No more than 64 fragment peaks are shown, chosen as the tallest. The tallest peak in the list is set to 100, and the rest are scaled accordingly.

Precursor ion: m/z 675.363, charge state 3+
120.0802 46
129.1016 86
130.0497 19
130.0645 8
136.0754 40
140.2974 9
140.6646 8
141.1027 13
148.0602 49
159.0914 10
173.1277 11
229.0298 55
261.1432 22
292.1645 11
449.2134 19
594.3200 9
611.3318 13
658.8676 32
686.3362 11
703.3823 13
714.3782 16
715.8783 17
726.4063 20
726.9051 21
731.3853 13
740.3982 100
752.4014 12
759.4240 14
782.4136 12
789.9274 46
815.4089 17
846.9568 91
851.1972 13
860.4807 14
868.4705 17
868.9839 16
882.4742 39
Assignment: KYNLGLDLRTAAYVNAIE
Match confidence: probable, 90%
Monoisotopic mass: 2023.0738 Da; Intensity explained: 50%; Neutral mass: 2023.067 Da; Residues the ladder does not order: K1-Y2, N3-A12
Fragment matches:
120.0802 46 n/a
129.1016 86 n/a
130.0497 19 y1-18
130.0645 8 n/a
136.0754 40 immonium Y
140.2974 9 n/a
140.6646 8 n/a
141.1027 13 n/a
148.0602 49 y1
159.0914 10 n/a
173.1277 11 n/a
229.0298 55 n/a
261.1432 22 y2
292.1645 11 b2
449.2134 19 n/a
594.3200 9 n/a
611.3318 13 n/a
658.8676 32 b12^2
686.3362 11 n/a
703.3823 13 n/a
714.3782 16 n/a
715.8783 17 y13-18^2
726.4063 20 n/a
726.9051 21 n/a
731.3853 13 b13-18^2
740.3982 100 b13^2
752.4014 12 n/a
759.4240 14 n/a
782.4136 12 n/a
789.9274 46 b14^2
815.4089 17 n/a
846.9568 91 b15^2
851.1972 13 n/a
860.4807 14 n/a
868.4705 17 n/a
868.9839 16 n/a
882.4742 39 b16^2

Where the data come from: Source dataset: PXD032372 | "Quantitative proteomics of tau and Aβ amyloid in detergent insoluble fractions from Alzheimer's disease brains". Organism(s): Homo sapiens. Recorded for this sample: material: frontal cortex; clinical group: Alzheimer's disease. Enzymatic digestion was performed using Lys-N. Peptides were fragmented with HCD and the spectra were recorded on Orbitrap Eclipse.